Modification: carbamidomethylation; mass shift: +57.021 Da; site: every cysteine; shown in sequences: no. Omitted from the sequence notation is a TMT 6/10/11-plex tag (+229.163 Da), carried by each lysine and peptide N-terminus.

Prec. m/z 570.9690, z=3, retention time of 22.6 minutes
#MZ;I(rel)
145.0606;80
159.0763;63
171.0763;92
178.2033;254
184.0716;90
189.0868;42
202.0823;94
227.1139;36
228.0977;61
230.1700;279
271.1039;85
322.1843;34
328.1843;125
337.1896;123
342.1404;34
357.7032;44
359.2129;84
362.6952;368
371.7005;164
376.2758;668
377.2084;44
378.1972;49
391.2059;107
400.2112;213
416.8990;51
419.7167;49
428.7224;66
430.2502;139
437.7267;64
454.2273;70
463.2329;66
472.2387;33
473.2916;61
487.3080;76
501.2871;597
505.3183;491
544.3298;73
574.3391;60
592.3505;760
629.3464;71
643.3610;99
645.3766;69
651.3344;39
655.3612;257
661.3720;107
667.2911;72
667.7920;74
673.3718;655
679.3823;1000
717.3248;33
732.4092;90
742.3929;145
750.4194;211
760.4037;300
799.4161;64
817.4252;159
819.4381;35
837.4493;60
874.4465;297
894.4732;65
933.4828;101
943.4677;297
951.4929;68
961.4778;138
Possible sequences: {"EAAATSGGSASSEK": "firm, 99%"}
Calculated monoisotopic mass: 1709.8838 Da
Intensity explained: 75%
Backbone bonds with an ion: 12 of 13
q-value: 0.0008
From protein: Electron transfer flavoprotein subunit alpha, mitochondrial (Etfa, Q99LC5)
Location: 174-187
Observed mass: 1709.885 Da
Peak labels: y1 +K 376.2758; y2 +E 505.3183; y3 +S 592.3505; y4 +S 679.3823; y5 +A 750.4194; y6 +S 837.4493; y7 +G 894.4732; y8 +G 951.4929; b1 +E 359.2129; b2 +A 430.2502; b3 +A 501.2871; b5 +AT 673.3718; b6 +S 760.4037; b7 +G 817.4252; b8 +G 874.4465; b9 +S 961.4778; y2-18 487.3080; y3-18 574.3391; y4-18 661.3720; y5-18 732.4092; y6-18 819.4381; y8-18 933.4828; b5-18 655.3612; b6-18 742.3929; b7-18 799.4161; b9-18 943.4677; a3 473.2916; a5 645.3766; SG internal 145.0606; SA internal 159.0763; TS-18 internal 171.0763; SGG-18 internal 184.0716; TS internal 189.0868; SGG internal 202.0823; tag ion 230.1700

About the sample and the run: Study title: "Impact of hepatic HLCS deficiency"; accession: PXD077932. In terms of species, the sample is from Mus musculus. Conditions of this sample: run type: fraction series; material: liver; genotype: Hlcs floxed; time: 24 h fasted; tmt mix: eGFP-injected control and iCre-injected Hlcs liver knockout; fraction: 12. Digestion protease: trypsin. Instrument = Orbitrap Fusion Lumos; fragmentation = HCD.